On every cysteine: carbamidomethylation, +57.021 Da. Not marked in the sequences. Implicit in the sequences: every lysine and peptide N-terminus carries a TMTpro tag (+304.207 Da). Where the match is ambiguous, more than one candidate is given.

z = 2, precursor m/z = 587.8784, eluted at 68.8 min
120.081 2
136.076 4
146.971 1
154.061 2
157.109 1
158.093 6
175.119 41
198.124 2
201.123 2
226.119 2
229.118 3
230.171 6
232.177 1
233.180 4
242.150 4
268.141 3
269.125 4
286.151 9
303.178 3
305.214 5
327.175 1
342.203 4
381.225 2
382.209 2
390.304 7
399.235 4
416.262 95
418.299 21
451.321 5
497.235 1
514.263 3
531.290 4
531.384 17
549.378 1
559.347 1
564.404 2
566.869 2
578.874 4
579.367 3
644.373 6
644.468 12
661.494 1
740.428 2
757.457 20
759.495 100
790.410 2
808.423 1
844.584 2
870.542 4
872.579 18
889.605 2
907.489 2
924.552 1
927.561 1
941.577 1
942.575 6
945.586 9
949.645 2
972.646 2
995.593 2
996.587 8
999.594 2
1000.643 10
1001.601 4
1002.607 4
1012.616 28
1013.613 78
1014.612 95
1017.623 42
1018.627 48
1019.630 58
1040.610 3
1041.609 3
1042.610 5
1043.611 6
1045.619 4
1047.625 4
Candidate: ILLDLQR
Confidence: 0.98
Alternative assignments: none
Monoisotopic mass: 1173.7406 Da | Protein match: Inositol hexakisphosphate and diphosphoinositol-pentakisphosphate kinase 1 (Ppip5k1, A2ARP1) | Location: 798-804 | Taxon: Mus musculus | Observed mass: 1173.742 Da
Assigned peaks: 157.109 is y(1)-H2O, 158.093 is y(1)-NH3, 175.119 is y(1), 201.123 is int. LD-CO, 229.118 is int. LD, 242.150 is int. LQ, 286.151 is y(2)-NH3, 303.178 is y(2), 305.214 is cleaved tag, 342.203 is int. LLD, 390.304 is a(1), 399.235 is y(3)-NH3, 416.262 is y(3), 418.299 is b(1), 514.263 is y(4)-NH3, 531.290 is y(4), 531.384 is b(2), 578.874 is p-H2O^2, 579.367 is p-NH3^2, 644.373 is y(5), 644.468 is b(3), 740.428 is y(6)-NH3, 757.457 is y(6), 759.495 is b(4), 844.584 is a(5), 872.579 is b(5), 972.646 is a(6), 1000.643 is b(6)

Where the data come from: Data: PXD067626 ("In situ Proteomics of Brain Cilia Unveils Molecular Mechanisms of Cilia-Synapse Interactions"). Origin (species): Mus musculus. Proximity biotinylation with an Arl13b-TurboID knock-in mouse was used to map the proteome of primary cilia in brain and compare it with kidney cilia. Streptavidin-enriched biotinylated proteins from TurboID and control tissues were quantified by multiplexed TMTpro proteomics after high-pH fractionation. Peptides were generated by digestion with trypsin. MS/MS fragmentation: HCD.